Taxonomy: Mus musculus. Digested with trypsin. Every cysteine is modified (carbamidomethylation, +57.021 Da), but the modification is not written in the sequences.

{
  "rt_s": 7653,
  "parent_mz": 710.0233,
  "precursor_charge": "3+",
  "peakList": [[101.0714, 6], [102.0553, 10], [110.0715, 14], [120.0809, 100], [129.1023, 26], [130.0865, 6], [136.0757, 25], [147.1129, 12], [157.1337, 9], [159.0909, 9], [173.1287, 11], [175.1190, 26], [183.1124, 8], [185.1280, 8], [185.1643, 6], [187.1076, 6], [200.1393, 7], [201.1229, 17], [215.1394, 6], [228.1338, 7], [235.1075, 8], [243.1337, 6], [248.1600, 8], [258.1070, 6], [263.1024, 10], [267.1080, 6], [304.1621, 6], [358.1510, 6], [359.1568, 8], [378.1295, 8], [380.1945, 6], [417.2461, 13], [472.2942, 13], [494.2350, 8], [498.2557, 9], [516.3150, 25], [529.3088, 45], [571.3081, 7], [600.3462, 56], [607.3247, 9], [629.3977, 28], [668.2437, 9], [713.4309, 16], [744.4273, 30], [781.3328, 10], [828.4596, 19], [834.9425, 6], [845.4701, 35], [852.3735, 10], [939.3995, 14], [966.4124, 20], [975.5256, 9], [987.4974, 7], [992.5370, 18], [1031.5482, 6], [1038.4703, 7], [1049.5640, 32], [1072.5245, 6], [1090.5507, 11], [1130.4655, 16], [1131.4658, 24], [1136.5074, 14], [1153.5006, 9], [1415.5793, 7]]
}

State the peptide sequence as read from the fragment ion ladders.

At charge 3+, a precursor m/z of 710.0233 gives a neutral mass of 2127.048 Da.

The y series is read from the C-terminus and starts from water plus a proton (19.018):
y1 175.1190: +156.1012 = R
y2 304.1621: +129.0431 = E
y3 417.2461: +113.0840 = L/I
y4 516.3150: +99.0689 = V
y5 629.3977: +113.0827 = L/I
y6 744.4273: +115.0296 = D
y7 845.4701: +101.0428 = T
y8 992.5370: +147.0669 = F
y9 1049.5640: +57.0270 = G
Spacing between the final y ion and MH+: 1078.49 = a gap, left open

Stepping through the b ions from the N-terminus, beginning from a proton (1.007):
b ion 358.1510: +357.1437 = a gap, left open
b ion 668.2437: +310.0927 = possibly M(+15.99) + Y
b ion 781.3328: +113.0891 = L/I
b ion 852.3735: +71.0407 = A
b ion 966.4124: +114.0389 = N
b ion 1136.5074: +170.0950 = possibly A + V, or G + L/I

Joining the ladders at b 966.4124 and y 1049.5640: 113.09 = L/I

Result: <357.1437><310.0927>LANLGFTDLVLER, incomplete where a mass is shown. L stands for leucine or isoleucine, which have the same mass.

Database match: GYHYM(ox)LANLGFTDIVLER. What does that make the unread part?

357.1437 = GYH (calculated 357.144)
310.0927 = YM(ox) (calculated 310.099)
The whole peptide comes to 2127.046 Da, against 2127.048 measured.

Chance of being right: 0.99
Peak assignments: 102.06 immonium E; 110.07 immonium H; 120.08 immonium F; 136.08 immonium Y; 157.13 int. LA-CO; 175.12 y1; 185.13 int. LA; 200.14 int. NL-CO; 215.14 int. LE-CO; 228.13 int. NL; 243.13 int. LE; 304.16 y2; 358.15 b3; 417.25 y3; 516.32 y4; 629.40 y5; 668.24 b5; 744.43 y6; 781.33 b6; 845.47 y7; 852.37 b7; 966.41 b8; 975.53 y8-NH3; 992.54 y8; 1031.55 y9-H2O; 1049.56 y9; 1072.52 b10-CH4SO; 1136.51 b10